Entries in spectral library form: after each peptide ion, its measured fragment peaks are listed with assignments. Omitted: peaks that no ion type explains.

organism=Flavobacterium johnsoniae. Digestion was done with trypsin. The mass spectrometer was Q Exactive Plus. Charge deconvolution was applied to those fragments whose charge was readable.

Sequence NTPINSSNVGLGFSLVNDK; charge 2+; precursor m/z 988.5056
325.187 = 6 (PIN internal)
376.183 = 11 (y3)
475.252 = 5 (y4)
588.334 = 3 (y5)
675.368 = 6 (y6)
871.954 = 3 (y17-H2O++)
872.447 = 8 (y17-NH3++)
879.457 = 13 (y8)
927.452 = 4 (b9)
979.506 = 7 (parent-H2O++)
992.537 = 6 (y9)
1049.562 = 37 (y10)
1148.629 = 5 (y11)
1262.675 = 7 (y12)
1349.699 = 10 (y13)
1436.734 = 13 (y14)
1550.784 = 22 (y15)
1760.915 = 100 (y17)
1861.960 = 5 (y18)
Assignment confidence: 99%

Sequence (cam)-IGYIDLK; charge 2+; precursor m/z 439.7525
84.081 = 10 (imm K-NH3)
86.097 = 54 (imm L/I)
129.102 = 19 (y1-H2O)
130.086 = 12 (y1-NH3)
136.075 = 10 (imm Y)
143.118 = 100 (a1)
147.113 = 23 (y1)
228.134 = 12 (b2)
260.196 = 21 (y2)
375.223 = 7 (y3)
391.198 = 17 (b3)
392.184 = 4 (YID internal)
449.204 = 5 (GYID internal)
488.305 = 5 (y4)
651.367 = 7 (y5)
708.393 = 32 (y6)
Assignment confidence: 90%

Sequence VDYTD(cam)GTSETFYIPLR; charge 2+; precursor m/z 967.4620
136.075 = 37 (imm Y)
175.119 = 10 (y1)
187.108 = 4 (a2)
215.103 = 12 (b2)
274.101 = 6 (TD(cam) internal)
378.169 = 4 (b3)
385.255 = 100 (y3)
498.338 = 14 (y4)
661.401 = 13 (y5)
808.470 = 5 (y6)
909.515 = 14 (y7)
1038.554 = 16 (y8)
1125.590 = 46 (y9)
1208.625 = 4 (y10-H2O)
1226.629 = 10 (y10)
1283.665 = 42 (y11)
1455.720 = 46 (y12)
1556.754 = 15 (y13)
1719.818 = 4 (y14)
Assignment confidence: 90%